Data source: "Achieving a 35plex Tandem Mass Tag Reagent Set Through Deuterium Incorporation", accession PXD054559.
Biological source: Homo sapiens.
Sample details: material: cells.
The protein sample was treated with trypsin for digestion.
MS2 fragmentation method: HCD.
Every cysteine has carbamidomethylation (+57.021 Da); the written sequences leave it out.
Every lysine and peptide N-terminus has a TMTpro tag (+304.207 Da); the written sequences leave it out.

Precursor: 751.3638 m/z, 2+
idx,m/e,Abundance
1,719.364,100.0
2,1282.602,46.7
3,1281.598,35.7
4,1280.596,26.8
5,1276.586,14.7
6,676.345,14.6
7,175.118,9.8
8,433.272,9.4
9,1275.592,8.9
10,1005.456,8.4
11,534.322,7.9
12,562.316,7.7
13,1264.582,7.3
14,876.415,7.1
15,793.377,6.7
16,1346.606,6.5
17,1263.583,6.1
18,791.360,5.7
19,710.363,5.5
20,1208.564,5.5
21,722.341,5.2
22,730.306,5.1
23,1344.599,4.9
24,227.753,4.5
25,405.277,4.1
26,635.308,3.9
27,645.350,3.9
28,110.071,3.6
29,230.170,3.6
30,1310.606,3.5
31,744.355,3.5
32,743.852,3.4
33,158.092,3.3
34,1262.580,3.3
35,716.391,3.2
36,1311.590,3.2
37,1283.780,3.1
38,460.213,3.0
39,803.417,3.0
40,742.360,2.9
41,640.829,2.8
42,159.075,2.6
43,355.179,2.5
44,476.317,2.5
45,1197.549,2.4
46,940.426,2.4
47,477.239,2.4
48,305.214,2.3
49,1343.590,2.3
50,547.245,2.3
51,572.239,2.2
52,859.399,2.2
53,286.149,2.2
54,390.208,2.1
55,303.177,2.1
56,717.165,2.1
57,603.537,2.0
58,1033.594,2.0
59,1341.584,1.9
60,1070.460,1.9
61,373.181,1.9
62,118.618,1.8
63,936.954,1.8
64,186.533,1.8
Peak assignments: 158.092 y1-NH3 | 175.118 y1 | 286.149 y2-NH3 | 303.177 y2 | 305.214 intact tag | 373.181 y3-NH3 | 390.208 y3 | 405.277 a1 | 433.272 b1 | 460.213 y4-NH3 | 477.239 y4 | 534.322 a2 | 547.245 y5-NH3 | 562.316 b2 | 635.308 y6 | 645.350 b3-CH4SO | 716.391 b4-CH4SO | 719.364 precursor-CH4SO²⁺ | 722.341 y7 | 742.360 precursor-H2O²⁺ | 793.377 y8 | 803.417 b5-CH4SO | 876.415 y9-CH4SO | 1005.456 y10-CH4SO
Likeliest peptide: QEM[+15.9949]ASASSSQR - secure, 99%
Calculated monoisotopic mass: 1500.7163 Da
Precursor mass error: -2.2 ppm
Cleavages seen: 9 of 10
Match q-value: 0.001
Residues the ladder does not order: A6-S7